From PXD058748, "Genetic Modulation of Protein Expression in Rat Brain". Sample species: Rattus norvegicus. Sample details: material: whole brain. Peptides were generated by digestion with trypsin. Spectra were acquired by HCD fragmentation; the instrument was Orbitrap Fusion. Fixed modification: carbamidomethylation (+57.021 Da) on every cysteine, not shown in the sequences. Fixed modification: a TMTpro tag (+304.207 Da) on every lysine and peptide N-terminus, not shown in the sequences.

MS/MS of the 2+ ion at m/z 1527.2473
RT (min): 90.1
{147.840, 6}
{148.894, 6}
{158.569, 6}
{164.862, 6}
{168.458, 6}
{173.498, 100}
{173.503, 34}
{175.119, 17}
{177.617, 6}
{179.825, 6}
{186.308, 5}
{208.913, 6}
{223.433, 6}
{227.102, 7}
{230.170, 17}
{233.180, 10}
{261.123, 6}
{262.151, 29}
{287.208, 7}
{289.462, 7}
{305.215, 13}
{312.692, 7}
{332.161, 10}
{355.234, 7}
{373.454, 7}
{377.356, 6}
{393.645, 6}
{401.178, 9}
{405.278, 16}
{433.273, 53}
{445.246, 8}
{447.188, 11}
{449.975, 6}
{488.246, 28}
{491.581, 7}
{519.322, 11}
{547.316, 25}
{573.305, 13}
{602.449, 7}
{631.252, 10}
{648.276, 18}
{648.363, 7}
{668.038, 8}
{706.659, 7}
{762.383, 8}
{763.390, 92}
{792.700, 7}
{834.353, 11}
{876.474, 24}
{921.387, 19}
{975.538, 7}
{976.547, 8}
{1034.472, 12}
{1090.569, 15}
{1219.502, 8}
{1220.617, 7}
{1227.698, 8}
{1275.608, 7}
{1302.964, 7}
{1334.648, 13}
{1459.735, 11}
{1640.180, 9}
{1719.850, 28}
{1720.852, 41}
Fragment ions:
- 175.12: y1
- 262.15: y2
- 488.25: y4
- 648.28: y5
- 834.35: y6
- 921.39: y7
- 1034.47: y8
- 1275.61: y10
- 1459.74: y12
- 1719.85: y14
- 433.27: b1
- 547.32: b2
- 648.36: b3
- 763.39: b4
- 876.47: b5
- 975.54: b6
- 1090.57: b7
- 1334.65: b9
- 631.25: y5-NH3
- 405.28: a1
- 519.32: a2
- 227.10: internal PE
- 261.12: internal PY
- 332.16: internal PYA
- 355.23: internal IQI
- 445.25: internal PYAI
- 447.19: internal DPYA
- 573.31: internal PYAIQ
- 305.22: cleaved tag
- 976.55: b6 isotope
- 1720.85: y14 isotope
Candidate peptides:
  QNTDIVDEDPYAIQIISWCPESR 99%
Molecular formula: C127[13C]7H206N32[15N]2O45S
Calculated monoisotopic mass: 3052.4773 Da
Explained intensity: 62%
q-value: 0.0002
Protein: Syntaxin-binding protein 5 (Stxbp5, Q9WU70)
Position in protein: 493-515
Species: Rattus norvegicus
Neutral mass: 3052.480 Da
Order taken from the database: E8-D9, P10-Y11, A12-I13, Q14-I15, P20-E21